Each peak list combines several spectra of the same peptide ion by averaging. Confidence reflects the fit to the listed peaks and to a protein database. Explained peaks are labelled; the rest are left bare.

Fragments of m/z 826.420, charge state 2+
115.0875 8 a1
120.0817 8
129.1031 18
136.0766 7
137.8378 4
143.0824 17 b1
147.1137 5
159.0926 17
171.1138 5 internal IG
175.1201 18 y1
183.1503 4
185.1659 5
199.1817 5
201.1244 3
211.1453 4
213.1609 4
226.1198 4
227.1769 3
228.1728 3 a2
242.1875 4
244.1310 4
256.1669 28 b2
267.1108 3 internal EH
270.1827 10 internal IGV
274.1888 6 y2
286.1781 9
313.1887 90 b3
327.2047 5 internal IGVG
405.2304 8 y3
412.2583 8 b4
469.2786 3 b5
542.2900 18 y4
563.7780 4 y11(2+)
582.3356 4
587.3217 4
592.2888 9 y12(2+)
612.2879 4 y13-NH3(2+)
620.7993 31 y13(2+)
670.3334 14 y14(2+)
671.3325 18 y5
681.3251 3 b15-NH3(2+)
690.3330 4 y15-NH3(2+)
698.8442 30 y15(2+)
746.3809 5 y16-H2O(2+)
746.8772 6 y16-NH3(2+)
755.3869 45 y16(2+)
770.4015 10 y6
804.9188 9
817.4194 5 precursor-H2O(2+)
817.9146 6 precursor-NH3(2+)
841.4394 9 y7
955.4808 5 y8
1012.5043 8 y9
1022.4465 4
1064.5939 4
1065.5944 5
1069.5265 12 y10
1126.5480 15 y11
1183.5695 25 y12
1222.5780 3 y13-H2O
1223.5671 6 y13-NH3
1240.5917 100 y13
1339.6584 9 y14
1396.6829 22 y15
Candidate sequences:
1) [Carbamyl]-VIGVGGGGGNAVEHMVR (0.99)
PTMs: carbamylation on the N-terminus
Formula: C68H114N24O22S
Calculated monoisotopic mass: 1650.8260 Da
Explained intensity: 82%
Organism: Escherichia coli
Residues the ladder does not order: none

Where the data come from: The biological source of the sample is Escherichia coli. Ion dissociation was performed by HCD.